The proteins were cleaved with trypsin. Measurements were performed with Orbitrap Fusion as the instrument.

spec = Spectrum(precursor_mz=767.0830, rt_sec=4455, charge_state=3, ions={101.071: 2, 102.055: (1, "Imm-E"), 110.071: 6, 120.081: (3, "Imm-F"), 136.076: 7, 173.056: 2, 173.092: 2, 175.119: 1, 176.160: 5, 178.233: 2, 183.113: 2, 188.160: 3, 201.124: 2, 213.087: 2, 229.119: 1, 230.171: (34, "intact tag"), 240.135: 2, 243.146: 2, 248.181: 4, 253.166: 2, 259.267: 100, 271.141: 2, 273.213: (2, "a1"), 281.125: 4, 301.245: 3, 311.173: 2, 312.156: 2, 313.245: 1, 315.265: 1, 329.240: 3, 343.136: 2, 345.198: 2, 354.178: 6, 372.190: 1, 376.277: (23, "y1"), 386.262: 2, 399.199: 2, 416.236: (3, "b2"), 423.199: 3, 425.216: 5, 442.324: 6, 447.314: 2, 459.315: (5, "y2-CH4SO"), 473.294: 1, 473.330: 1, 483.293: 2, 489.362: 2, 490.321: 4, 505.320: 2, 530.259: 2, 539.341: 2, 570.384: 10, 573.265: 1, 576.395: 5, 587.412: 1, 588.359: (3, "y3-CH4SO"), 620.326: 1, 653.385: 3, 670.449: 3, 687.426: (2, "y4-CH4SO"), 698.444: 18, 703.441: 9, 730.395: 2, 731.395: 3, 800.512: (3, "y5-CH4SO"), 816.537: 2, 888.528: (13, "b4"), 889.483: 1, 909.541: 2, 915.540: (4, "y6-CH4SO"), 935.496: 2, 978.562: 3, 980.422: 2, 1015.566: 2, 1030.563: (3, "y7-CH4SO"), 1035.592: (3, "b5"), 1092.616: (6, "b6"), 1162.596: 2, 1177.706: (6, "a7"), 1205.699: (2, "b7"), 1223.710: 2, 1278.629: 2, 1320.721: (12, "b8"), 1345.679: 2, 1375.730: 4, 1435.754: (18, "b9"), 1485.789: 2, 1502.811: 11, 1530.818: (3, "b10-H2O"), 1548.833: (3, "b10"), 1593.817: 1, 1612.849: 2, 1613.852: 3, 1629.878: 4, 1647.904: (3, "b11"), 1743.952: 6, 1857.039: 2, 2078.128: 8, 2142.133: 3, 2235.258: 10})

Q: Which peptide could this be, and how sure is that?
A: [TMT6plex]-ADK[TMT6plex]DFGLN[Deamidated]DIVEM[Oxidation]K[TMT6plex]
Match confidence: fairly confident

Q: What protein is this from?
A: Uncharacterized protein YyzM (yyzM, C0H3V8), residues 2 to 15.

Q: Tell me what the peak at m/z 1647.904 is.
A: m/z: 1647.904 | Ion: b11 | Description: the first 11 residues (ADKDFGLNDIV), charge 1+